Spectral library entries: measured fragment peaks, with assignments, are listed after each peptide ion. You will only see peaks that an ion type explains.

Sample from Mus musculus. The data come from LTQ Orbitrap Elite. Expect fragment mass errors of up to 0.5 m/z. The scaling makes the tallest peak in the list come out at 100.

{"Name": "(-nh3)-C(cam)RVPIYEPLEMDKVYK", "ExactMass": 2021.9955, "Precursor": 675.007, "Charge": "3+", "peaks": [[537.48,8,"y(4)"],[542.56,6,"y(13)^3"],[552.87,6,"y(9)-18^2"],[562.05,100,"y(9)^2"],[609.40,57,"b(5)"],[610.29,10,"b(5) iso1"],[617.55,11,"y(10)-18^2"],[652.45,8,"y(5)"],[772.45,26,"b(6)"],[773.46,12,"b(6) iso1"],[783.53,16,"y(6)"],[784.55,7,"y(6) iso1"],[857.54,6,"b(14)^2"],[862.85,9,"y(14)^2"],[901.49,93,"b(7)"],[902.58,48,"b(7) iso1"],[912.52,19,"y(7)"],[913.55,13,"y(7) iso1"],[939.07,7,"b(15)^2"],[1122.71,30,"y(9)"],[1123.74,17,"y(9) iso1"]]}
Est. probability: 99%